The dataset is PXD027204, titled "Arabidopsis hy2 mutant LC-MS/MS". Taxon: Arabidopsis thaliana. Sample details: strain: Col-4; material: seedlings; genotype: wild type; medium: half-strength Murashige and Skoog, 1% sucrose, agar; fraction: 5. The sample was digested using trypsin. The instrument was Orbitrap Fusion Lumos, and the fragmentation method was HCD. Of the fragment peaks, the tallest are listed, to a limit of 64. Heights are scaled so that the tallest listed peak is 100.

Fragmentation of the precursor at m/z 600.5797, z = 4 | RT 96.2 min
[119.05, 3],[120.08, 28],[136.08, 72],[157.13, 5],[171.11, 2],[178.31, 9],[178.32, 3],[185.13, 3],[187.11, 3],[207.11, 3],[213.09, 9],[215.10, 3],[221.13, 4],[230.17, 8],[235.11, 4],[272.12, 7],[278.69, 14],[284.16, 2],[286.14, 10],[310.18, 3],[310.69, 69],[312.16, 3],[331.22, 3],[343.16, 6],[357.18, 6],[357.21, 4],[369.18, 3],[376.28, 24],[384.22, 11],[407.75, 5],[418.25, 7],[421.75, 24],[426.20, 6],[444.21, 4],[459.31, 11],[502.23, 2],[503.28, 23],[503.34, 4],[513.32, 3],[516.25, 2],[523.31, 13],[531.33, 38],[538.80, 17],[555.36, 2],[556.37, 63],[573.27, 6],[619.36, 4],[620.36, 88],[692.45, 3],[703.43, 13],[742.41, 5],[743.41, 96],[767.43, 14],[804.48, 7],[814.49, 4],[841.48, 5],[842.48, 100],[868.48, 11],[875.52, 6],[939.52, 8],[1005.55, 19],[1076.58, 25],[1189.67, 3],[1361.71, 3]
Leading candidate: [TMT6plex]-TSLPDVYAIGDVATFPM[Oxidation]K[TMT6plex]
Confidence in the match: very strong
Modified residues: a TMT 6/10/11-plex tag on the N-terminus, oxidation on M17 and a TMT 6/10/11-plex tag on K18; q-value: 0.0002; Observed mass: 2398.290 Da
Matched peaks: 376.28: y1; 523.31: y2; 620.36: y3; 310.69: y3++; 767.43: y4; 384.22: y4++; 868.48: y5; 939.52: y6; 331.22: b1; 418.25: b2; 531.33: b3; 743.41: b5; 842.48: b6; 1005.55: b7; 1076.58: b8; 1189.67: b9; 1361.71: b11; 459.31: y2-CH4SO; 556.37: y3-CH4SO; 278.69: y3-CH4SO++; 703.43: y4-CH4SO; 804.48: y5-CH4SO; 875.52: y6-CH4SO; 513.32: b3-H2O; 503.34: a3; 814.49: a6; 157.13: int(AI-CO); 171.11: int(IG); 185.13: int(AI); 187.11: int(DV-CO); 207.11: int(YA-CO); 213.09: int(PD); 215.10: int(DV); 235.11: int(YA); 272.12: int(GDV); 286.14: int(IGD); 312.16: int(PDV); 343.16: int(GDVA); 357.18: int(AIGD); 120.08: imm. F; 136.08: imm. Y; 230.17: tag ion